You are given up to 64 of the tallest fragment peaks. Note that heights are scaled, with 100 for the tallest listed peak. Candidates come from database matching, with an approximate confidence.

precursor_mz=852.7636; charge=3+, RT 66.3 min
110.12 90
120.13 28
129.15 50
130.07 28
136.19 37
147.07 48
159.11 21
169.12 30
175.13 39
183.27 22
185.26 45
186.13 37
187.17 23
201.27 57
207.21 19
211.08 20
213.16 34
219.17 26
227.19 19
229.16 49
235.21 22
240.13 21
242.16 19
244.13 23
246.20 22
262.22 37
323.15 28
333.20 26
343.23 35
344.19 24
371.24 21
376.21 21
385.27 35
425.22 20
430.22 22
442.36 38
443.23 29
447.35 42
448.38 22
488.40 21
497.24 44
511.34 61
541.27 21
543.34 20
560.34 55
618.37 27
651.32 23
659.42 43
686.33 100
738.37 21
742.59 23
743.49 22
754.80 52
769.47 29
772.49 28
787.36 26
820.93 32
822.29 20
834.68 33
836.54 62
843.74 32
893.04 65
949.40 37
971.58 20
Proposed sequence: HK[+57.0215]AEYTPHVDTGDYIIVLNADK
Estimated confidence: 0.60
Competing matches: H[+57.0215]KAEYTPHVDTGDYIIVLNADK, 0.15; something unlisted, 0.25
Localization is not certain.
Peak annotations (top candidate):
110.12 90 imm. H
120.13 28 ?
129.15 50 y1-H2O
130.07 28 ?
136.19 37 imm. Y
147.07 48 y1
159.11 21 ?
169.12 30 ?
175.13 39 ?
183.27 22 ?
185.26 45 ?
186.13 37 ?
187.17 23 ?
201.27 57 ?
207.21 19 ?
211.08 20 ?
213.16 34 ?
219.17 26 ?
227.19 19 ?
229.16 49 ?
235.21 22 ?
240.13 21 ?
242.16 19 ?
244.13 23 y2-H2O
246.20 22 ?
262.22 37 y2
323.15 28 b2
333.20 26 y3
343.23 35 ?
344.19 24 ?
371.24 21 ?
376.21 21 b3-H2O
385.27 35 ?
425.22 20 ?
430.22 22 y4-NH3
442.36 38 ?
443.23 29 ?
447.35 42 y4
448.38 22 ?
488.40 21 ?
497.24 44 ?
511.34 61 b8++
541.27 21 ?
543.34 20 y5-NH3
560.34 55 y5
618.37 27 ?
651.32 23 ?
659.42 43 y6
686.33 100 b5
738.37 21 ?
742.59 23 ?
743.49 22 ?
754.80 52 b13++
769.47 29 b6-H2O
772.49 28 y7
787.36 26 b6
820.93 32 ?
822.29 20 ?
834.68 33 ?
836.54 62 b14++
843.74 32 ?
893.04 65 b15++
949.40 37 b16++
971.58 20 ?

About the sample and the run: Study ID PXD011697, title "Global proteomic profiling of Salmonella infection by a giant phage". Sample origin: Salmonella phage SPN3US. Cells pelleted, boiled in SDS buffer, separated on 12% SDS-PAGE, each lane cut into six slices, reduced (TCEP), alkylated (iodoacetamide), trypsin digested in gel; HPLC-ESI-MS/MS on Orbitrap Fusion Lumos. Recorded for this sample: material: cells; medium: M9CA medium with glucose. The digestion used trypsin. The peptides were measured on Orbitrap Fusion Lumos. Fragments were measured at unit resolution, so match them within 0.5 m/z.